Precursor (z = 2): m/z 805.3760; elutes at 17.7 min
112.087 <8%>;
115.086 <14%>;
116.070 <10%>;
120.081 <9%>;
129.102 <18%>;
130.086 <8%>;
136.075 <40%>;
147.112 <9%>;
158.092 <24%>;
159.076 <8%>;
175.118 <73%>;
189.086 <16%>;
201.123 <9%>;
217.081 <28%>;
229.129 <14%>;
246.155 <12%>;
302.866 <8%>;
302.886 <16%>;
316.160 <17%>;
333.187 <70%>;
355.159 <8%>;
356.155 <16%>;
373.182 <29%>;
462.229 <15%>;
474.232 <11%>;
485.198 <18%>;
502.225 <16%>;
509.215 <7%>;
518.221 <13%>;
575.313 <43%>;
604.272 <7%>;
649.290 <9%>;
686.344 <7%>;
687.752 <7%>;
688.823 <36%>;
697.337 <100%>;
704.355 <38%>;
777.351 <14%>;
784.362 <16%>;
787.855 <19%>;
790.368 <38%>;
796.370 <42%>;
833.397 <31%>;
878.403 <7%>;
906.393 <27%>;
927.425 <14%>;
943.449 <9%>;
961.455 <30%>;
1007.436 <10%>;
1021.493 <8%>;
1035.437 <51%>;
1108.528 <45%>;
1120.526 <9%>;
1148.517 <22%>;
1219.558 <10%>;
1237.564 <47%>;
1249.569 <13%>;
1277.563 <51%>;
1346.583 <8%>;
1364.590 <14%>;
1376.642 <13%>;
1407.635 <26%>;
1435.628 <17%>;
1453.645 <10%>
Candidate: SEREFQEQ[+0.9840]LESAR
Reliability: 99%
Lower-ranked matches: none
Modified residues: deamidation on Q8
Chemical formula: C66H104N20O27
Calculated monoisotopic mass: 1608.7380 Da
Explained intensity: 81%
Backbone bonds with an ion: 11 of 12
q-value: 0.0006
Protein: Methylcrotonoyl-CoA carboxylase subunit alpha, mitochondrial (Mccc1, Q99MR8)
Organism: Mus musculus
Residues the ladder does not order: S1-E2
Annotated peaks: 175.118 is y1, 246.155 is y2, 333.187 is y3, 462.229 is y4, 575.313 is y5, 704.355 is y6, 833.397 is y7, 961.455 is y8, 1108.528 is y9, 1237.564 is y10, 697.337 is y11++, 217.081 is b2, 373.182 is b3, 502.225 is b4, 649.290 is b5, 777.351 is b6, 906.393 is b7, 1035.437 is b8, 518.221 is b8++, 1148.517 is b9, 1277.563 is b10, 1364.590 is b11, 1435.628 is b12, 158.092 is y1-NH3, 229.129 is y2-NH3, 316.160 is y3-NH3, 686.344 is y6-H2O, 943.449 is y8-H2O, 1219.558 is y10-H2O, 1376.642 is y11-NH3, 688.823 is y11-NH3++, 356.155 is b3-NH3, 485.198 is b4-NH3, 509.215 is b8-H2O++, 1346.583 is b11-H2O, 189.086 is a2, 474.232 is a4, 878.403 is a7, 1007.436 is a8, 1120.526 is a9, 1249.569 is a10, 1407.635 is a12, 796.370 is prec-H2O++, 159.076 is int(SA), 112.087 is R-NH3 immonium, 120.081 is F immonium

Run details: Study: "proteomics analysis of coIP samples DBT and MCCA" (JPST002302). organism=Mus musculus. Recorded for this sample: genotype: wild type; treatment: anti-MCCA antibody pull-down. Peptides were generated by digestion with trypsin. Instrument and fragmentation method: Q Exactive, HCD.